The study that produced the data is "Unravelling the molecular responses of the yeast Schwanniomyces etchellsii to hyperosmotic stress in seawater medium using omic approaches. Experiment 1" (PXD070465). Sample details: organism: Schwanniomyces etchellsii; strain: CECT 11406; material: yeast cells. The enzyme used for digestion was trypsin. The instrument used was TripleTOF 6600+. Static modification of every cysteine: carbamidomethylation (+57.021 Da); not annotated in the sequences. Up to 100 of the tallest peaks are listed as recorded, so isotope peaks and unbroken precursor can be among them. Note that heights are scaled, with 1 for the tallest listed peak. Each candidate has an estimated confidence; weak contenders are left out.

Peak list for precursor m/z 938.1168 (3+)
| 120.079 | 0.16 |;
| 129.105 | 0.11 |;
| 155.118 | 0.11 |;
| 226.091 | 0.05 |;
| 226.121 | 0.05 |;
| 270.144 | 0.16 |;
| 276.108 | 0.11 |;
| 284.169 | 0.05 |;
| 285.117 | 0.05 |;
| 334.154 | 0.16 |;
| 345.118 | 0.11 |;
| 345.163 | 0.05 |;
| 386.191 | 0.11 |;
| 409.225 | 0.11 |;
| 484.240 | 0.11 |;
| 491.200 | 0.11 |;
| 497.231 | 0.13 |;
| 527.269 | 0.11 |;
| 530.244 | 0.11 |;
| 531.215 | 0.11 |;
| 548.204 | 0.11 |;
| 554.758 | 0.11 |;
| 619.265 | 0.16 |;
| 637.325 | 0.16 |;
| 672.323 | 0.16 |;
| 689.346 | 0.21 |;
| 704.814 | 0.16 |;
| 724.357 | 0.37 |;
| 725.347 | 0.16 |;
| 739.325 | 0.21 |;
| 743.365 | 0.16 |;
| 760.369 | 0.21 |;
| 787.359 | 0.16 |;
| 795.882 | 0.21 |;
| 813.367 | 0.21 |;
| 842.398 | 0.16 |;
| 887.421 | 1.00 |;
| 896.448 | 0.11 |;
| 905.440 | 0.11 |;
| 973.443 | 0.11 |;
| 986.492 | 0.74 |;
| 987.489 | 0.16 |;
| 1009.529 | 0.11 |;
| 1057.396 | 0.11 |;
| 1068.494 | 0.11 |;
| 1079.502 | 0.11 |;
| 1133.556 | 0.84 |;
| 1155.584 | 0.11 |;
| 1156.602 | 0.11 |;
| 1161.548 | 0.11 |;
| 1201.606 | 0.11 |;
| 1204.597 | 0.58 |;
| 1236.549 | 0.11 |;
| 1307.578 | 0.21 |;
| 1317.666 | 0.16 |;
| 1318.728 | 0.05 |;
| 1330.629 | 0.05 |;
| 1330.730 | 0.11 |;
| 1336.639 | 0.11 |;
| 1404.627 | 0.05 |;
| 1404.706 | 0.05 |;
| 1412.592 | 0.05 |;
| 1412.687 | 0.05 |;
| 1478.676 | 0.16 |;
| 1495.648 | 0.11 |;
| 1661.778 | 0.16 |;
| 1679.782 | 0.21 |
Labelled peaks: 120.079 imm. F, 334.154 b2, 409.225 y3, 637.325 y5, 672.323 b6-17, 689.346 b6, 724.357 y6, 760.369 b7, 887.421 y7, 986.492 y8, 987.489 y8 iso1, 1133.556 y9, 1204.597 y10, 1236.549 b13, 1307.578 b14, 1317.666 y11, 1404.706 y12, 1495.648 b16, 1661.778 b18-18, 1679.782 b18
Call: WFAGNLASGGM[+15.9949]AGATSLAFVYSLDYAR
Assignment confidence: very strong
Lower-ranked matches: none found
Modifications: oxidation on M11 | Calculated monoisotopic mass: 2811.3327 Da | Mass error: -1.4 ppm | Share of listed intensity explained: 53% | Bond coverage: 14 of 26 | Measured neutral mass: 2811.329 Da